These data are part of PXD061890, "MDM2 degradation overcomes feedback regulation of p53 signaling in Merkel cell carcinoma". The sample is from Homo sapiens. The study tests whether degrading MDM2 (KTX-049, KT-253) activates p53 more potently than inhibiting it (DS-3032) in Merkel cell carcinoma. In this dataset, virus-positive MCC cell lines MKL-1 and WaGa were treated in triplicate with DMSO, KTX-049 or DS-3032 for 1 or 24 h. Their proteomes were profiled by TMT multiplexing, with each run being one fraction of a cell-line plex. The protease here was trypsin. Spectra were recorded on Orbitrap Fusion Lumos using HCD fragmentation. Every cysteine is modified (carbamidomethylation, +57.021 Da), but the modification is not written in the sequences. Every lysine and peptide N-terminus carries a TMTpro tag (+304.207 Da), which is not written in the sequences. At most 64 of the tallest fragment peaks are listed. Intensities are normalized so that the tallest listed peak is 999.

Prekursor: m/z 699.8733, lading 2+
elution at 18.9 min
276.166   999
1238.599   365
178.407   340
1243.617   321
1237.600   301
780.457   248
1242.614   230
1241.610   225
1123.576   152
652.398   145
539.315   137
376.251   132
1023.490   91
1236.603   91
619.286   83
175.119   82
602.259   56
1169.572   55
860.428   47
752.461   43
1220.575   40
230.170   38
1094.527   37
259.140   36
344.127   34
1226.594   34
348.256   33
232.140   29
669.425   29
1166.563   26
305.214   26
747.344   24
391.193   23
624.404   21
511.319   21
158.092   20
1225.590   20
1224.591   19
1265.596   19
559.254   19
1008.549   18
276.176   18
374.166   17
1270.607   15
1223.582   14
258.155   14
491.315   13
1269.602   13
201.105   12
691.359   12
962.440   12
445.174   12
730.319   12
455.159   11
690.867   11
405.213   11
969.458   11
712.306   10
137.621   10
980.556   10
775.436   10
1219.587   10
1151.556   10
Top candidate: AYLQPMDTR
Match probability: 99%
Modified residues: only the fixed ones
Chemical formula: C55[13C]7H100N14[15N]2O18S
Precursor error: +1.6 ppm
Share of listed intensity explained: 52%
Cleavages seen: 7 of 8
Protein: Trafficking protein particle complex subunit 13 (TRAPPC13, A5PLN9)
Residues: 241-249
Precursor neutral mass: 1397.732 Da
Residues whose order the peaks leave open: P5-M6
Fragment matches: 175.12 = y1 | 276.17 = y2 | 391.19 = y3 | 619.29 = y5 | 747.34 = y6 | 860.43 = y7 | 1023.49 = y8 | 376.25 = b1 | 539.32 = b2 | 652.40 = b3 | 780.46 = b4 | 1008.55 = b6 | 1123.58 = b7 | 158.09 = y1-17 | 258.16 = y2-18 | 259.14 = y2-17 | 374.17 = y3-17 | 602.26 = y5-17 | 730.32 = y6-17 | 348.26 = a1 | 511.32 = a2 | 624.40 = a3 | 752.46 = a4 | 980.56 = a6 | 690.87 = p-18^2 | 691.36 = p-17^2 | 344.13 = PMD internal | 405.21 = YLQ internal | 445.17 = PMDT internal | 305.21 = whole tag